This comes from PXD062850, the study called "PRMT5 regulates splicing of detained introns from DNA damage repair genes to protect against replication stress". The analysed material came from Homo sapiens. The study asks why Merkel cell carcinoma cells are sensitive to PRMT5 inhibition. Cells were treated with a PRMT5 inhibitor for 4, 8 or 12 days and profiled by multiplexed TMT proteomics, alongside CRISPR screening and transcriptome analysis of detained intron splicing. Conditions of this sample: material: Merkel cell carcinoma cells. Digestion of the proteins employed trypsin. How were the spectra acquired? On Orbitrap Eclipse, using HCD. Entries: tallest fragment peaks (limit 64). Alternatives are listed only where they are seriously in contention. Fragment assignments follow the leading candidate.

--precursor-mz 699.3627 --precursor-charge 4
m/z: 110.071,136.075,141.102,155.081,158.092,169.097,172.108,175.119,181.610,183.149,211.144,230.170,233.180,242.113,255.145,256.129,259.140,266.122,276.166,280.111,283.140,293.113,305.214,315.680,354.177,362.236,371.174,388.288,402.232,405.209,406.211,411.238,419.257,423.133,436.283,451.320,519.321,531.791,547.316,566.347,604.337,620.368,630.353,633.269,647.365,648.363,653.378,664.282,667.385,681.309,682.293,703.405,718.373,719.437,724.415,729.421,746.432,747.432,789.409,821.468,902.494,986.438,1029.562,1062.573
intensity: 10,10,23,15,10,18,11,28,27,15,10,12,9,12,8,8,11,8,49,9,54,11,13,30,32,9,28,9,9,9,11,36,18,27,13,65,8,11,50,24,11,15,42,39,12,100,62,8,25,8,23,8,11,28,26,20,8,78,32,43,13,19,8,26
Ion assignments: {"451.320": "y1", "566.347": "y2", "653.378": "y3", "724.415": "y4", "821.468": "y5", "411.238": "y5^2", "1062.573": "y8", "531.791": "y8^2", "362.236": "b1", "419.257": "b2", "547.316": "b3", "648.363": "b4", "747.432": "b5", "1029.562": "b8", "402.232": "y5-H2O^2", "630.353": "b4-H2O", "729.421": "b5-H2O", "519.321": "a3", "620.368": "a4", "719.437": "a5", "141.102": "int. AP-CO", "155.081": "int. PG", "169.097": "int. AP", "183.149": "int. PL-CO", "211.144": "int. PL", "242.113": "int. PGS", "256.129": "int. SPA", "283.140": "int. PGQ", "354.177": "int. PGQA", "371.174": "int. PLC[Carbamidomethyl]", "423.133": "int. C[Carbamidomethyl]FD", "633.269": "int. PLC[Carbamidomethyl]FD", "305.214": "tag ion"}
Best hit: [TMTpro]-GGQTVPGQAPLC[Carbamidomethyl]FDPGSPASDK[TMTpro]
Confidence: firm, 99%
Alternatives: nothing close
Molecular formula: C109[13C]14H194N28[15N]4O39S
Theoretical neutral mass: 2793.4253 Da
Matched intensity: 68%
Bond coverage: 12 of 21
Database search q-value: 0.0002
Organism: Homo sapiens
Neutral mass: 2793.422 Da
Order taken from the database: P6-Q8, A9-D14, P15-S17